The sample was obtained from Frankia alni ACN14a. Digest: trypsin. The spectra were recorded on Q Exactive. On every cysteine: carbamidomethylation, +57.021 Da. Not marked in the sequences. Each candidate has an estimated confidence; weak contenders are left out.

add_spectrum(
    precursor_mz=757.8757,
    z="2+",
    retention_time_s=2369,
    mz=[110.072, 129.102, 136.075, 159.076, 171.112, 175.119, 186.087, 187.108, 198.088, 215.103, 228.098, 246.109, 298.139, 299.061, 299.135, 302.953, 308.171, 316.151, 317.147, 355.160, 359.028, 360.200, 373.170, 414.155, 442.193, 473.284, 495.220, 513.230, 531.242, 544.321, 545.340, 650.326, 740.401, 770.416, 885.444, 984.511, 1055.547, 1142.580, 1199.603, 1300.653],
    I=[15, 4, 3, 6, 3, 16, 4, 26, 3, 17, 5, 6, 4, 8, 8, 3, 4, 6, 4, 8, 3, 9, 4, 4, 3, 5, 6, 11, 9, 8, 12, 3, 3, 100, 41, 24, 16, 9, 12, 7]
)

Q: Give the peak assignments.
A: 159.076 -> int(TG); 171.112 -> int(AV); 175.119 -> y1+; 186.087 -> int(GQ); 187.108 -> a2+; 215.103 -> b2+; 228.098 -> int(TGS-H2O); 246.109 -> int(TGS); 298.139 -> b3-H2O+; 316.151 -> b3+; 317.147 -> int(TGSA); 355.160 -> b4-H2O+; 360.200 -> y3+; 373.170 -> b4+; 442.193 -> b5-H2O+; 473.284 -> y4+; 513.230 -> b6-H2O+; 531.242 -> b6+; 544.321 -> y5+; 770.416 -> y7+; 885.444 -> y8+; 984.511 -> y9+; 1055.547 -> y10+; 1142.580 -> y11+; 1199.603 -> y12+; 1300.653 -> y13+

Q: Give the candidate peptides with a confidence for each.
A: DVTGSAVDPEALGQR
Probability correct: 99%
Other candidates: none

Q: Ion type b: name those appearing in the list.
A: b2, b3, b4 and b6.

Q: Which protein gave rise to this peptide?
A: Porphobilinogen deaminase (hemC, Q0RS16), residues 371 to 385.

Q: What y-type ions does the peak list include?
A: y1, y3, y4, y5, y7, y8, y9, y10, y11, y12 and y13.

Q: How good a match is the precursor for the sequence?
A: -0.3 ppm, based on a calculated m/z of 757.8759.